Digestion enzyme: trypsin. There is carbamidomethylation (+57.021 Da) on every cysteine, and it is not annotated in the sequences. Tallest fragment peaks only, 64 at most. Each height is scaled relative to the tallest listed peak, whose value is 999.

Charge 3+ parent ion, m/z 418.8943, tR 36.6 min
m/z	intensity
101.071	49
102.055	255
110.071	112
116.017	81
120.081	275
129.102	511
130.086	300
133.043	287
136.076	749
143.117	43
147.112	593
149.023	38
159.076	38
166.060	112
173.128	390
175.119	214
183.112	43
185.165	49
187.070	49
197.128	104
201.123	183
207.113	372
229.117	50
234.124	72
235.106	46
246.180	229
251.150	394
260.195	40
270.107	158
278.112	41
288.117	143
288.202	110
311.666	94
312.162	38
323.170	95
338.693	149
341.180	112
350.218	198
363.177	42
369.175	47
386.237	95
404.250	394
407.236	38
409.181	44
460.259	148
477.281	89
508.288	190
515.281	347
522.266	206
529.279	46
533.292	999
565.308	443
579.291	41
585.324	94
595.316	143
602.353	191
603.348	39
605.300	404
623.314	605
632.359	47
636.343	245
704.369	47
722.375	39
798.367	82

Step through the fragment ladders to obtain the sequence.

The precursor m/z of 418.8943 at charge 3+ translates to a neutral mass of 1253.661 Da.

y ladder, starting at 19.018 for water plus a proton, read from the C-terminus:
y1 147.112: +128.094 = K
y2 246.180: +99.068 = V
y4 404.250: +158.070 = a gap that may be A + S, or G + T (this step gives no order)
y5 533.292: +129.042 = E
y6 632.359: +99.067 = V
End of the y ladder to MH+: 622.31 = a stretch that the mass alone does not identify

With a proton (1.007) as the starting point, the b ladder from the N-terminus reads:
b2 251.150: +250.143 = a gap that may be H + L/I (this step gives no order)
b3 350.218: +99.068 = V
b4 407.236: +57.018 = G
b5 522.266: +115.030 = D
b6 623.314: +101.048 = T
b7 722.375: +99.061 = V

These steps get as far as [250.143]VGDTVE[158.070]VK, leaving the gaps open.

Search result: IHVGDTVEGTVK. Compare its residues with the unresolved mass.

250.143 = IH (calculated 250.143)
158.070 = GT (calculated 158.069)
Its calculated mass is 1253.662 Da, and the precursor gives 1253.661.

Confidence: 99%
Explained peaks:
m/z 102.055: E immonium
m/z 110.071: H immonium
m/z 129.102: y1-H2O
m/z 130.086: y1-NH3
m/z 147.112: y1
m/z 159.076: internal GT
m/z 173.128: internal TV-CO
m/z 183.112: internal TV-H2O
m/z 187.070: internal EG
m/z 201.123: internal TV
m/z 229.117: internal VE
m/z 246.180: y2
m/z 251.150: b2
m/z 270.107: internal EGT-H2O
m/z 288.117: internal EGT
m/z 312.162: b6++
m/z 350.218: b3
m/z 386.237: y4-H2O
m/z 404.250: y4
m/z 407.236: b4
m/z 409.181: internal HVGD
m/z 515.281: y5-H2O
m/z 522.266: b5
m/z 533.292: y5
m/z 595.316: a6
m/z 605.300: b6-H2O
m/z 623.314: b6
m/z 632.359: y6
m/z 704.369: b7-H2O
m/z 722.375: b7
Likely also present: KTMVCAGGYIR, charge 3, m/z 419.21; its peaks: y1 175.119, y2 288.202, b4 460.259, y4 508.288, y5 565.308, y6 636.343